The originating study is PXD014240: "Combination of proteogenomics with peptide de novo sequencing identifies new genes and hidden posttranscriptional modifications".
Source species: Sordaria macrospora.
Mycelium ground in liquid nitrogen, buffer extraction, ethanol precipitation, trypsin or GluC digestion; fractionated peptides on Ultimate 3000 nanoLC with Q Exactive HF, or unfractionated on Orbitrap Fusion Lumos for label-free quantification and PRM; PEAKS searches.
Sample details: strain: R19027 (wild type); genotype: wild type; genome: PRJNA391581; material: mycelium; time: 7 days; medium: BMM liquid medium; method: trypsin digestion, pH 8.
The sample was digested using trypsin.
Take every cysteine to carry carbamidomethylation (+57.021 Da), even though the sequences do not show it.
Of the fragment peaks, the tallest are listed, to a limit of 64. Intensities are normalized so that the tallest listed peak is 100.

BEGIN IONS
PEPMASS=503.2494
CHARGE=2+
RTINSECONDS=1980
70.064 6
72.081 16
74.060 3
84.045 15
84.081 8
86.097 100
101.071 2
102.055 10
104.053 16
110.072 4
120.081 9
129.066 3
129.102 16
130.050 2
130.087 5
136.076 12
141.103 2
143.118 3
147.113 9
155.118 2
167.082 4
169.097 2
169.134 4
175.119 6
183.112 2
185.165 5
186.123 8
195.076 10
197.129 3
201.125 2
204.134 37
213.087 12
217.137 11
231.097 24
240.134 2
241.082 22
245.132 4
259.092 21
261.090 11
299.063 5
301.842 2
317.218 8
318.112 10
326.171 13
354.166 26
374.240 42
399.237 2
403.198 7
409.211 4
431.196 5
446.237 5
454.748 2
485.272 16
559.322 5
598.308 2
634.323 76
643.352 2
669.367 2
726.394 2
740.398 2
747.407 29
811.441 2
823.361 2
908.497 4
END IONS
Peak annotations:
- 147.113: y1
- 204.134: y2
- 317.218: y3
- 374.240: y4
- 634.323: y6
- 747.407: y7
- 259.092: b2
- 129.102: y1-18
- 130.087: y1-17
- 186.123: y2-18
- 485.272: y5-18
- 241.082: b2-18
- 354.166: b3-18
- 102.055: a1
- 231.097: a2
- 217.137: internal-IM-28
- 245.132: internal-IM
- 261.090: internal-ME
- 318.112: internal-MEG
- 431.196: internal-IMEG
- 84.045: immonium E-18
- 84.081: immonium K-17
- 86.097: immonium L/I
- 104.053: immonium M
First choice: EEIMEGLGK, probability 99%
PTMs: none | Calculated mass: 1004.4848 Da | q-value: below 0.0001 | Organism: Sordaria macrospora | Order taken from the database: M4-E5